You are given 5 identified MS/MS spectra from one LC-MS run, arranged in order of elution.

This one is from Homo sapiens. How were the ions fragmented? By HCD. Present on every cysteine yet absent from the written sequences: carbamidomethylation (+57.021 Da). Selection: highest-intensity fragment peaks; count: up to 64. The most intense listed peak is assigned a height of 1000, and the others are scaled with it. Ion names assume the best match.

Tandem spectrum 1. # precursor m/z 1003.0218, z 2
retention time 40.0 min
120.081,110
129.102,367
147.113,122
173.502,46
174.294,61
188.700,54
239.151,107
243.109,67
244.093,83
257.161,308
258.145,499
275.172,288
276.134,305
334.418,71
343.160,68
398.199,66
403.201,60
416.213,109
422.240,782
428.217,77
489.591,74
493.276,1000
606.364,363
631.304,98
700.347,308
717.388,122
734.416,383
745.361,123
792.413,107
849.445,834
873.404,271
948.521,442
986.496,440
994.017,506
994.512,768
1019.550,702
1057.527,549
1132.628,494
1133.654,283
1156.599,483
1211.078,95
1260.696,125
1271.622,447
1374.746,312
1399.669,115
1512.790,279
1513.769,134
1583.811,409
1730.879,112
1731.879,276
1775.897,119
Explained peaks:
imm F: 120.08
y1-H2O: 129.10
y1: 147.11
int(QN): 243.11
int(DQ): 244.09
y2-H2O: 257.16
y2-NH3: 258.15
y2: 275.17
int(FQ): 276.13
int(VDQ): 343.16
b4-H2O: 398.20
b4: 416.21
y3: 422.24
int(DQIA): 428.22
y4: 493.28
y5: 606.36
b6: 631.30
b13++: 700.35
y6-NH3: 717.39
y6: 734.42
b7: 745.36
b15++: 792.41
y7: 849.45
b8: 873.40
y8: 948.52
b9: 986.50
prec-H2O++: 994.02
prec-NH3++: 994.51
y9: 1019.55
b10: 1057.53
y10: 1132.63
b11: 1156.60
y11: 1260.70
b12: 1271.62
y12: 1374.75
b13: 1399.67
b14: 1512.79
b15: 1583.81
b16: 1730.88
y16: 1775.90
Call: KTGESQNQLAVDQIAFQK [0.99]
Molecular formula: C86H141N25O30 | Explained intensity: 91% | Bonds covered: 14 of 17

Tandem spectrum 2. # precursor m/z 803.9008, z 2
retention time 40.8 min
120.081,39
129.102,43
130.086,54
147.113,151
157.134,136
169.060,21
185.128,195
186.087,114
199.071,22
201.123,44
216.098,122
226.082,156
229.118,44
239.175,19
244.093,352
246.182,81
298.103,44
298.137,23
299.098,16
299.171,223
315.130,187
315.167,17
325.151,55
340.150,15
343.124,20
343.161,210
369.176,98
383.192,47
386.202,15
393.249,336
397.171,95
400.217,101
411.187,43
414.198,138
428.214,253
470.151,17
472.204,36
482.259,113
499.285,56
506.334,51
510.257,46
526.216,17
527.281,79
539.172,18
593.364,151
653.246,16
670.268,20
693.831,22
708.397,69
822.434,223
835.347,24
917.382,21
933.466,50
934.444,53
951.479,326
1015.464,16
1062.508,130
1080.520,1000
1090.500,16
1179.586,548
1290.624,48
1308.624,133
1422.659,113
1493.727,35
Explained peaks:
imm F: 120.08
y1-H2O: 129.10
y1-NH3: 130.09
y1: 147.11
a2: 157.13
b2: 185.13
int(AN): 186.09
int(SI): 201.12
int(NE-CO): 216.10
int(NE-H2O): 226.08
int(EV): 229.12
int(NE): 244.09
y2: 246.18
b3: 299.17
int(ANE): 315.13
int(NEV-H2O): 325.15
int(NEV): 343.16
y3: 393.25
a4: 400.22
b4-NH3: 411.19
int(ANEV): 414.20
b4: 428.21
int(NEVE): 472.20
a5: 499.29
y4: 506.33
b5-NH3: 510.26
b5: 527.28
y5: 593.36
y6: 708.40
y7: 822.43
y8-H2O: 933.47
y8-NH3: 934.44
y8: 951.48
y9-H2O: 1062.51
y9: 1080.52
y10: 1179.59
y11-H2O: 1290.62
y11: 1308.62
Call: IANEVEENDSIFVK [0.99]
Molecular formula: C70H111N17O26 | Explained intensity: 87% | Bonds covered: 12 of 13

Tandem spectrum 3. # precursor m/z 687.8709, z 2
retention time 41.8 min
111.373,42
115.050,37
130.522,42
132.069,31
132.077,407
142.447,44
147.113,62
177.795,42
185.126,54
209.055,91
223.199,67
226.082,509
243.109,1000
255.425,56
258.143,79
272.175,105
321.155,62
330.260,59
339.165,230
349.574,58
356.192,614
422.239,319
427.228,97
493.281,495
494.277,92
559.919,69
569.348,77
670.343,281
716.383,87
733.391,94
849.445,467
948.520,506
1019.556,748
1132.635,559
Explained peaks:
y1: 147.11
int(LA): 185.13
b2-NH3: 226.08
b2: 243.11
y2-NH3: 258.14
b3-NH3: 339.17
b3: 356.19
y3: 422.24
b4: 427.23
y4: 493.28
y7: 849.45
y8: 948.52
y9: 1019.56
y10: 1132.64
Call: NQLAVDQIAFQK [0.99]
Molecular formula: C61H99N17O19 | Explained intensity: 76% | Bonds covered: 7 of 11

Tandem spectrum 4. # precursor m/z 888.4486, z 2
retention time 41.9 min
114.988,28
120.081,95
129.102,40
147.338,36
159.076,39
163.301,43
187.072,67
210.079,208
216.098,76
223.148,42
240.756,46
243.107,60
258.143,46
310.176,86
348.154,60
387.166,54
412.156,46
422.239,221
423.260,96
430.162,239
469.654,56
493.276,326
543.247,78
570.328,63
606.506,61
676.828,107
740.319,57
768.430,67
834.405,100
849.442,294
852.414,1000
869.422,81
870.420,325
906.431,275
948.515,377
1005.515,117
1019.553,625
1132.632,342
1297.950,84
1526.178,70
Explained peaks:
imm F: 120.08
y1-H2O: 129.10
a2: 159.08
b2: 187.07
int(SQ): 216.10
int(QN): 243.11
y2-NH3: 258.14
y3: 422.24
y4: 493.28
b7-NH3: 740.32
y7: 849.44
y8: 948.52
y9: 1019.55
y10: 1132.63
Call: GESQNQLAVDQIAFQK [0.90]
Molecular formula: C76H122N22O27 | Explained intensity: 43% | Bonds covered: 7 of 15

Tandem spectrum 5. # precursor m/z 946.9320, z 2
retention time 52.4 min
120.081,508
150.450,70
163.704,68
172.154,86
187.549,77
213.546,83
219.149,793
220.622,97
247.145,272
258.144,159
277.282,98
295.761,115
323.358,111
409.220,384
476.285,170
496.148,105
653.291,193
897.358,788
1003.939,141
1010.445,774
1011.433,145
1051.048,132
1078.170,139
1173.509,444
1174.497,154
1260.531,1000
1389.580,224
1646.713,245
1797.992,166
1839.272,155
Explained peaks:
imm F: 120.08
a2: 219.15
b2: 247.15
int(SGL): 258.14
y3: 409.22
y5: 653.29
y7: 897.36
y8: 1010.45
y9: 1173.51
y10: 1260.53
y11: 1389.58
y14: 1646.71
Call: FVSGLESYIEDEDSFR [0.99]
Molecular formula: C84H121N19O31 | Explained intensity: 73% | Bonds covered: 8 of 15